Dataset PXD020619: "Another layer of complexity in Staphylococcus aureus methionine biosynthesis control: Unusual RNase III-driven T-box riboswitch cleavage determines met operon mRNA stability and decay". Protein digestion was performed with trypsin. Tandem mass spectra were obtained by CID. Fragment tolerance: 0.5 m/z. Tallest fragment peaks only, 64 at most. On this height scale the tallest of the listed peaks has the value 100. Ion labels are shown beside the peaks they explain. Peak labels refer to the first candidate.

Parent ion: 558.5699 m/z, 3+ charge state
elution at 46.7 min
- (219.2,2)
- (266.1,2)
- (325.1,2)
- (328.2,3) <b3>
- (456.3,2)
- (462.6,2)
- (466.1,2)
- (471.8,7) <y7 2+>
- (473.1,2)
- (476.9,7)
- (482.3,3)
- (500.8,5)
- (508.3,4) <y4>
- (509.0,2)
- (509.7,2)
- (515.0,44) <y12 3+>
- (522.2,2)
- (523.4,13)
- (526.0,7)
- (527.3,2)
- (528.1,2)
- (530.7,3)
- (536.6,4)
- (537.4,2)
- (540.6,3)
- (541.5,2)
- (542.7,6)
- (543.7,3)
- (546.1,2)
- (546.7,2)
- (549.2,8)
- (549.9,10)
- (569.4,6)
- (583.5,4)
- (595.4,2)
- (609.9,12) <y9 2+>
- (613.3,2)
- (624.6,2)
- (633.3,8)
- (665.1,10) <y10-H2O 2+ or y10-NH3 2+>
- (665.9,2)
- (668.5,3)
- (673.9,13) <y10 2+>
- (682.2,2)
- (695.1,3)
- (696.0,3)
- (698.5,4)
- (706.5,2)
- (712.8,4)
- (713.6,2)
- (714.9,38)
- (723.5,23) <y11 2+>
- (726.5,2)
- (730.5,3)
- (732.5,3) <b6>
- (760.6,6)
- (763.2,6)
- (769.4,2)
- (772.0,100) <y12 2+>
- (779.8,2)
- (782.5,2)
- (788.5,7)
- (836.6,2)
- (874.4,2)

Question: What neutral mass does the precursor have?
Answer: First m/z − 1.00728, then × 3: 1672.688 Da.

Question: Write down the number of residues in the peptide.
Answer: Residues: 13.

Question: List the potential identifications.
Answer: MPVQFEC[Carbamidomethyl]NC[Carbamidomethyl]SHEK[Label:13C(6)15N(2)] (near certain)